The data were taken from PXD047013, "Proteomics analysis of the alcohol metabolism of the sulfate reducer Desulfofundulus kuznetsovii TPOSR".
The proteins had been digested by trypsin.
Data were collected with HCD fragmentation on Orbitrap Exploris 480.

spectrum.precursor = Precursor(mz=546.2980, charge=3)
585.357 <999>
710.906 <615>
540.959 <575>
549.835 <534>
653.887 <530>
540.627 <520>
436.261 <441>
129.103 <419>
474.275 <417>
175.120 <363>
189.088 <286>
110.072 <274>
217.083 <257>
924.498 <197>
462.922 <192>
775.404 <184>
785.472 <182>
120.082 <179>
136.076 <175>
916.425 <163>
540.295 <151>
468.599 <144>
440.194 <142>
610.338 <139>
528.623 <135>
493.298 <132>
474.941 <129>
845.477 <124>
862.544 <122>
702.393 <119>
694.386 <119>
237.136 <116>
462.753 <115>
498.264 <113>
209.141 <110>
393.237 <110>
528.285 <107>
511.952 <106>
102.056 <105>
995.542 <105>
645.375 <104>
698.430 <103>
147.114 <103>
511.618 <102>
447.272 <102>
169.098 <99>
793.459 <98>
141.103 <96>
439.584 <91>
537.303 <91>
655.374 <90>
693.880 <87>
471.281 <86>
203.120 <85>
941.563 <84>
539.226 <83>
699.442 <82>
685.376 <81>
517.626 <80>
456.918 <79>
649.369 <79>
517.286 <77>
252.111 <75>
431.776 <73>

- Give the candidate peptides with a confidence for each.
  SENHALLGIRELER [secure]

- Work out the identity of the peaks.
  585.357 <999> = y10²⁺
710.906 <615> = y12²⁺
540.959 <575> = precursor-NH3³⁺ isotope
549.835 <534> = y9²⁺
653.887 <530> = y11²⁺
540.627 <520> = precursor-NH3³⁺
436.261 <441> = y11³⁺
129.103 <419> = n/a
474.275 <417> = y12³⁺
175.120 <363> = y1
189.088 <286> = a2
110.072 <274> = immonium H
217.083 <257> = b2
924.498 <197> = n/a
462.922 <192> = n/a
775.404 <184> = n/a
785.472 <182> = n/a
120.082 <179> = n/a
136.076 <175> = n/a
916.425 <163> = n/a
540.295 <151> = precursor-H2O³⁺
468.599 <144> = n/a
440.194 <142> = n/a
610.338 <139> = n/a
528.623 <135> = n/a
493.298 <132> = y8²⁺
474.941 <129> = n/a
845.477 <124> = n/a
862.544 <122> = n/a
702.393 <119> = y5
694.386 <119> = n/a
237.136 <116> = n/a
462.753 <115> = n/a
498.264 <113> = n/a
209.141 <110> = n/a
393.237 <110> = n/a
528.285 <107> = y4-H2O
511.952 <106> = n/a
102.056 <105> = immonium E
995.542 <105> = n/a
645.375 <104> = y11-NH3²⁺
698.430 <103> = n/a
147.114 <103> = n/a
511.618 <102> = n/a
447.272 <102> = n/a
169.098 <99> = n/a
793.459 <98> = n/a
141.103 <96> = n/a
439.584 <91> = n/a
537.303 <91> = b10-H2O²⁺
655.374 <90> = n/a
693.880 <87> = n/a
471.281 <86> = n/a
203.120 <85> = n/a
941.563 <84> = n/a
539.226 <83> = b5
699.442 <82> = n/a
685.376 <81> = n/a
517.626 <80> = n/a
456.918 <79> = n/a
649.369 <79> = n/a
517.286 <77> = y13³⁺
252.111 <75> = internal NH
431.776 <73> = n/a